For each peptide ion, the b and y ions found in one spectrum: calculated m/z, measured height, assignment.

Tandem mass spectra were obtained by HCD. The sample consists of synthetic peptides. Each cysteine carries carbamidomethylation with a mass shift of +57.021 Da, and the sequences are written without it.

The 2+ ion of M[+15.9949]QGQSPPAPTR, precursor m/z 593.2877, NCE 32
175.1190: 4 [y1];
276.1013: 34 [b2];
319.6847: 15 [y6++];
333.1227: 14 [b3];
373.2194: 30 [y3];
444.2565: 5 [y4];
461.1813: 9 [b4];
541.3093: 20 [y5];
548.2133: 10 [b5];
638.3621: 100 [y6];
725.3940: 49 [y7];
813.3560: 2 [b8];
853.4526: 14 [y8];
910.4741: 53 [y9];
1038.5327: 4 [y10]

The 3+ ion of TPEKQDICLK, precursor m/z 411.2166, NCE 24
147.1128: 3 [y1];
199.1077: 6 [b2];
260.1969: 2 [y2];
350.1690: 3 [b6++];
420.2275: 14 [y3];
452.7497: 8 [y7++];
517.2710: 17 [y8++];
533.3116: 9 [y4];
565.7974: 100 [y9++];
648.3385: 7 [y5];
699.3308: 2 [b6];
776.3971: 8 [y6];
904.4921: 5 [y7];
1033.5347: 1 [y8]

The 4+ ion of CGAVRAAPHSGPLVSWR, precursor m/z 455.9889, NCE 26
175.1190: 20 [y1];
307.4888: 6 [b9+++];
343.6738: 8 [b7++];
355.5067: 22 [b11+++];
361.1983: 6 [y2];
379.2214: 25 [y6++];
387.8576: 8 [b12+++];
392.2001: 18 [b8++];
425.5523: 4 [b13+++];
448.2303: 100 [y3];
460.7296: 6 [b9++];
532.7563: 33 [b11++];
547.2987: 57 [y4];
554.3058: 35 [y16+++];
581.2827: 14 [b12++];
615.3032: 18 [b6];
637.8248: 53 [b13++];
660.3828: 18 [y5];
757.4355: 16 [y6];
783.3930: 6 [b8];
814.4570: 20 [y7];
901.4890: 6 [y8]

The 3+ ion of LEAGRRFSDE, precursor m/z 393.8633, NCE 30
148.0604: 5 [y1];
243.1339: 4 [b2];
263.0874: 3 [y2];
405.1987: 5 [y6++];
433.7094: 3 [y7++];
469.2279: 82 [y8++];
516.7647: 5 [b9++];
533.7493: 100 [y9++];
653.2889: 1 [y5]

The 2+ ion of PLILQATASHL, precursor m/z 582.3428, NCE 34
211.1441: 100 [b2];
269.1608: 25 [y2];
324.2282: 38 [b3];
356.1928: 15 [y3];
427.2299: 8 [y4];
437.3122: 6 [b4];
528.2776: 12 [y5];
565.3708: 3 [b5];
599.3148: 18 [y6];
636.4079: 1 [b6];
727.3734: 13 [y7];
840.4574: 28 [y8];
953.5414: 20 [y9];
1066.6255: 5 [y10]

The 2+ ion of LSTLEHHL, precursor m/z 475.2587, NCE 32
132.1019: 31 [y1];
201.1234: 52 [b2];
269.1608: 97 [y2];
324.6768: 17 [y5++];
375.2007: 17 [y6++];
406.2197: 55 [y3];
409.7114: 19 [b7++];
418.7167: 32 [y7++];
535.2623: 54 [y4];
648.3464: 48 [y5];
749.3940: 79 [y6];
818.4155: 15 [b7];
836.4261: 100 [y7]

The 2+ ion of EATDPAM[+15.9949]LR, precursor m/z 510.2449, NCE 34
175.1190: 6 [y1];
201.0870: 12 [b2];
288.2030: 7 [y2];
302.1347: 2 [b3];
302.1678: 52 [y5++];
359.6812: 3 [y6++];
435.2384: 7 [y3];
506.2755: 14 [y4];
603.3283: 100 [y5];
718.3552: 13 [y6];
819.4029: 11 [y7];
890.4400: 1 [y8]

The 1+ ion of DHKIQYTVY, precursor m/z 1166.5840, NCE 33
253.0931: 100 [b2];
281.1496: 2 [y2];
381.1881: 69 [b3];
494.2722: 81 [b4];
622.3307: 33 [b5];
673.3192: 1 [y5];
785.3940: 20 [b6];
886.4418: 12 [b7];
914.4982: 5 [y7];
985.5101: 9 [b8];
1051.5571: 4 [y8]

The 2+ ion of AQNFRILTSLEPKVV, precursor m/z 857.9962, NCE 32
200.1030: 3 [b2];
217.1547: 2 [y2];
345.2496: 4 [y3];
442.3024: 25 [y4];
516.2853: 2 [b9++];
617.3154: 2 [b5];
730.3995: 2 [b6];
749.9225: 2 [b13++];
771.4611: 2 [y7];
799.4567: 34 [b14++];
843.4835: 6 [b7];
872.5088: 2 [y8];
944.5312: 5 [b8];
1031.5632: 7 [b9];
1144.6473: 15 [b10];
1273.6899: 100 [b11];
1498.8376: 2 [b13]

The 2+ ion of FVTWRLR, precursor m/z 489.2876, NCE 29
175.1190: 100 [y1];
247.1441: 83 [b2];
288.2030: 24 [y2];
315.6954: 11 [y4++];
348.1918: 13 [b3];
366.2192: 57 [y5++];
415.7534: 35 [y6++];
444.3041: 4 [y3];
630.3834: 17 [y4];
690.3722: 41 [b5];
731.4311: 85 [y5];
803.4563: 26 [b6];
830.4995: 15 [y6]

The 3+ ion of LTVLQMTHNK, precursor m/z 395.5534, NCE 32
131.0815: 4 [y2++];
147.1128: 55 [y1];
215.1390: 47 [b2];
250.1348: 6 [y4++];
261.1557: 56 [y2];
314.2074: 12 [b3];
379.6843: 6 [y6++];
398.2146: 59 [y3];
436.2263: 31 [y7++];
485.7606: 4 [y8++];
499.2623: 51 [y4];
536.2844: 4 [y9++];
630.3028: 100 [y5];
758.3614: 61 [y6];
871.4454: 87 [y7]

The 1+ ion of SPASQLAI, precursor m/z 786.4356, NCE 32
132.1019: 4 [y1];
185.0921: 31 [b2];
203.1390: 12 [y2];
256.1292: 77 [b3];
316.2231: 10 [y3];
343.1612: 38 [b4];
444.2816: 8 [y4];
471.2198: 100 [b5];
584.3038: 90 [b6];
655.3409: 35 [b7];
699.4036: 6 [y7]

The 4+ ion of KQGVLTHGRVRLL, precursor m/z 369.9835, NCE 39
132.1019: 53 [y1];
245.1860: 6 [y2];
257.1608: 16 [b2];
284.1838: 7 [y7+++];
314.1823: 15 [b3];
357.2427: 23 [y6++];
401.2871: 7 [y3];
411.2350: 17 [b8++];
413.2507: 19 [b4];
425.7721: 60 [y7++];
476.2960: 100 [y8++];
500.3555: 16 [y4];
526.3348: 12 [b5];
532.8380: 42 [y9++];
582.3722: 5 [y10++];
610.8829: 5 [y11++];
713.4781: 6 [y6];
821.4628: 3 [b8]